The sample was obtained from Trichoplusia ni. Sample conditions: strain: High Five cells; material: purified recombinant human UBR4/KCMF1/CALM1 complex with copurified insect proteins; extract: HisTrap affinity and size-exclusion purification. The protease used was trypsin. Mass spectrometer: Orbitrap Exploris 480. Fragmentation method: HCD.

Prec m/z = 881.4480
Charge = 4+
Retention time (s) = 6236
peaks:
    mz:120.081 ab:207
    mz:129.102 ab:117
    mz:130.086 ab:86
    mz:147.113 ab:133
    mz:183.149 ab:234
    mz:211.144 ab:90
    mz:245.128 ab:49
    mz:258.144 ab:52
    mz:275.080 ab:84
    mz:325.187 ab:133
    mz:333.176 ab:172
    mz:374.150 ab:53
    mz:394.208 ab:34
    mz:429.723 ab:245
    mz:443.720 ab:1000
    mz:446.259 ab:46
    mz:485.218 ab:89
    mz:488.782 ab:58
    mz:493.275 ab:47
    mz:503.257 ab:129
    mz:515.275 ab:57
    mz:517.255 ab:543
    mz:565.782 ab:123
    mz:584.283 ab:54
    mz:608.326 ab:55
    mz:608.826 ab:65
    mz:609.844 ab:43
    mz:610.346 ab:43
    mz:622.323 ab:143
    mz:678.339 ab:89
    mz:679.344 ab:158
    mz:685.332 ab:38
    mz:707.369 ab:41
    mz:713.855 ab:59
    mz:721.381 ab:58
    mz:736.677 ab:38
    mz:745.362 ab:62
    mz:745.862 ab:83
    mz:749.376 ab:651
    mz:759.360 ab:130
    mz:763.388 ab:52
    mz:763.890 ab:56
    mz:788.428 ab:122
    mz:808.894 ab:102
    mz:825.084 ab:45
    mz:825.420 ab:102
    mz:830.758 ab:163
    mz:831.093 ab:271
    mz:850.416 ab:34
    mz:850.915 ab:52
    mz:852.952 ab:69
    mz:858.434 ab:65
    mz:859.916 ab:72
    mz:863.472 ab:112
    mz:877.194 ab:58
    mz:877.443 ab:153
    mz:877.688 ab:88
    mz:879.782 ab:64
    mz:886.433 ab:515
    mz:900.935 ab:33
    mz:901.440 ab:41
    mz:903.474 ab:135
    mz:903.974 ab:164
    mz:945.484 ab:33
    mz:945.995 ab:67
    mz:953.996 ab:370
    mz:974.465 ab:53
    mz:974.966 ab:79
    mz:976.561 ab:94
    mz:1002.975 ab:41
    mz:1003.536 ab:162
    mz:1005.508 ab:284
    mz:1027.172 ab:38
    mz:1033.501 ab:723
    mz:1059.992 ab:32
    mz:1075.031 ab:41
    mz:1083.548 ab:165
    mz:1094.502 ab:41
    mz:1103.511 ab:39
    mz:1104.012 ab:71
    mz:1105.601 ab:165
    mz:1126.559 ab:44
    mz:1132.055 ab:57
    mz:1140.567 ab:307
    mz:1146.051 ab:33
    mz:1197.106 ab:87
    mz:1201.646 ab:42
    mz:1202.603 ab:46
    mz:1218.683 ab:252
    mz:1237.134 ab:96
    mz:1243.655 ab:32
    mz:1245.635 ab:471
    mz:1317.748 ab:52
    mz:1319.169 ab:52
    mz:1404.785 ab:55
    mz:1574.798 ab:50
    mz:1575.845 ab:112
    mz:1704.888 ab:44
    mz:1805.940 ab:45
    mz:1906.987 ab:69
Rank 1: [Carbamidomethyl]-MRAVYAHFPINC[Carbamidomethyl]VTTEGNSVIEIRNFLGEK [0.55] / M[Carbamidomethyl]RAVYAHFPINC[Carbamidomethyl]VTTEGNSVIEIRNFLGEK [0.15]
Positional isomers that this scan does not fully resolve.
Peaks accounted for, taking the likeliest candidate: b_7++ 443.720, b_8 1033.501, b_6 749.376, b_8++ 517.255, b_7 886.433, y_22++ 1245.635, y_17++ 953.996, y_20++ 1140.567, a_8 1005.508, y_22+++ isotope 831.093, y_10 1218.683, int(PI-CO) 183.149, immonium F 120.081, y_3 333.176, y_19++ 1083.548, y_9 1105.601, y_16++ isotope 903.974, y_22+++ 830.758, y_18++ 1003.536, b_11++ 679.344, precursor-NH3++++ isotope 877.443, b_10++ 622.323, y_16++ 903.474, y_1 147.113, int(PIN) 325.187, b_12++ 759.360, b_9++ 565.782, y_14++ 788.428, y_1-H2O 129.102, y_14 1575.845, y_7 863.472, b_13++ 808.894, y_8 976.561, int(PI) 211.144, int(PINC[Carbamidomethyl]) 485.218, b_5 678.339, precursor-NH3++++ 2nd isotope 877.688, y_21++ 1197.106, y_1-NH3 130.086, int(NC[Carbamidomethyl]) 275.080, b_16++ isotope 974.966, b_19++ isotope 1104.012, y_15++ 852.952, y_17 1906.987, a_7 858.434, y_23+++ 879.782, y_8++ 488.782, a_6 721.381, precursor-NH3++++ 877.194, y_20-NH3++ 1132.055, b_4 515.275, y_12 1404.785, int(PINC[Carbamidomethyl]V) 584.283, int(NC[Carbamidomethyl]V) 374.150, b_16++ 974.465, b_4++ 258.144, y_23++ 1319.169, y_11 1317.748, b_14-H2O++ isotope 850.915, int(FP) 245.128, y_4 446.259, y_16 1805.940, y_15 1704.888, y_10++ isotope 610.346, y_10++ 609.844, y_10-NH3 1201.646, b_15-H2O++ isotope 901.440, y_19-NH3++ 1075.031, y_6 707.369, b_19-H2O++ 1094.502, b_17++ 1002.975, b_19++ 1103.511, int(PINC[Carbamidomethyl]VT) 685.332, b_14-H2O++ 850.416, b_15-H2O++ 900.935, y_17-NH3++ 945.484, b_18++ 1059.992